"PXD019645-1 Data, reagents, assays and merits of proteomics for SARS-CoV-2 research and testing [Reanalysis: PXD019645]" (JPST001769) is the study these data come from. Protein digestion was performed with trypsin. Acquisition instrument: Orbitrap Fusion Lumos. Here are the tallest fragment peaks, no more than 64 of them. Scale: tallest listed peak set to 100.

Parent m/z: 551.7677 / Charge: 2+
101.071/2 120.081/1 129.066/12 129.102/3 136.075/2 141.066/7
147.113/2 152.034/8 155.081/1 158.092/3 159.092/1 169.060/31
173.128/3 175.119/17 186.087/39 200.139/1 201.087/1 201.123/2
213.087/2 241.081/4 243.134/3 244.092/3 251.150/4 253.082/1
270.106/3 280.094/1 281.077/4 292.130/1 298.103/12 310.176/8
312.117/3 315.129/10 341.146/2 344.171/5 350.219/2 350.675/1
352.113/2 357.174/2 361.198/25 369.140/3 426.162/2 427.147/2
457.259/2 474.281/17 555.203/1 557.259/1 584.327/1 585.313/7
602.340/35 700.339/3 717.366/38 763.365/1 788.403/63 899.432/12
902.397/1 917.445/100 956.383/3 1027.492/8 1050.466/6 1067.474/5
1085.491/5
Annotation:
- y1, 175.12
- y2, 361.20
- y3, 474.28
- y4, 602.34
- y5, 717.37
- y6, 788.40
- y7, 917.45
- b2, 186.09
- b3, 315.13
- y2-NH3, 344.17
- y3-NH3, 457.26
- y4-H2O, 584.33
- y4-NH3, 585.31
- y5-NH3, 700.34
- y5-NH3^2, 350.68
- y7-H2O, 899.43
- y8-H2O, 1027.49
- b2-NH3, 169.06
- b3-NH3, 298.10
- b4-NH3, 369.14
- a2, 158.09
- int(EA), 201.09
- int(DQ), 244.09
- int(DQL), 357.17
- immonium Q, 101.07
- immonium W, 159.09
Candidate sequences:
#1 GQEADQLWR (confidence 0.99)
Elemental formula: C47H71N15O16 | Theoretical neutral mass: 1101.5203 Da | Error: +0.5 ppm | Matched intensity: 80% | Bond coverage: 7 of 8